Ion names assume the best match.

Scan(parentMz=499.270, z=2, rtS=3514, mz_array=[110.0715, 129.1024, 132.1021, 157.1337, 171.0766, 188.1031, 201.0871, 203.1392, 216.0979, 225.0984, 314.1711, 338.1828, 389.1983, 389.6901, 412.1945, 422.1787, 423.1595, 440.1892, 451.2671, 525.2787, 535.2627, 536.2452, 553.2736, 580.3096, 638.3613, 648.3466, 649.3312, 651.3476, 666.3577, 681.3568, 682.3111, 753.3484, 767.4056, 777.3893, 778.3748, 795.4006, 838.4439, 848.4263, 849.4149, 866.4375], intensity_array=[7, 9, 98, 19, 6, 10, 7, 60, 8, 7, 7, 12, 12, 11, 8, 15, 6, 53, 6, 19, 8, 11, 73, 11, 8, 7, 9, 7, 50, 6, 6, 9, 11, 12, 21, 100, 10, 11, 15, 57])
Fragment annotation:
132.1021 → y1
203.1392 → y2
216.0979 → b2
440.1892 → b4
553.2736 → b5
666.3577 → b6
795.4006 → b7
866.4375 → b8
314.1711 → y3-18
422.1787 → b4-18
423.1595 → b4-17
535.2627 → b5-18
536.2452 → b5-17
648.3466 → b6-18
649.3312 → b6-17
777.3893 → b7-18
778.3748 → b7-17
389.1983 → b7-18^2
389.6901 → b7-17^2
848.4263 → b8-18
849.4149 → b8-17
188.1031 → a2
412.1945 → a4
525.2787 → a5
638.3613 → a6
767.4056 → a7
838.4439 → a8
201.0871 → int EA
225.0984 → int SH
338.1828 → int SHI
451.2671 → int SHIL
110.0715 → H immonium
What it could be:
  NTSHILEAI	almost certain, 99%
Modifications: none | Molecular formula: C43H72N12O15 | Calculated mass: 996.5240 Da | Cleavages seen: 6 of 8 | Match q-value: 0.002 | Protein match: Dual specificity protein phosphatase 16 (DUSP16, Q9BY84) | Observed mass: 996.525 Da | Residues the ladder does not order: N1-T2, S3-H4

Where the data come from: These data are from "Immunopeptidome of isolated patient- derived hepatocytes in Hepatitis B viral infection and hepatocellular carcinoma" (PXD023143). Sample source (organism): Homo sapiens. Recorded for this sample: extract: HLA-I bound peptides (immunoprecipitation). Which protease was used? None; the peptides were measured undigested. The instrument in this experiment was Orbitrap Fusion Lumos; ions were fragmented by HCD.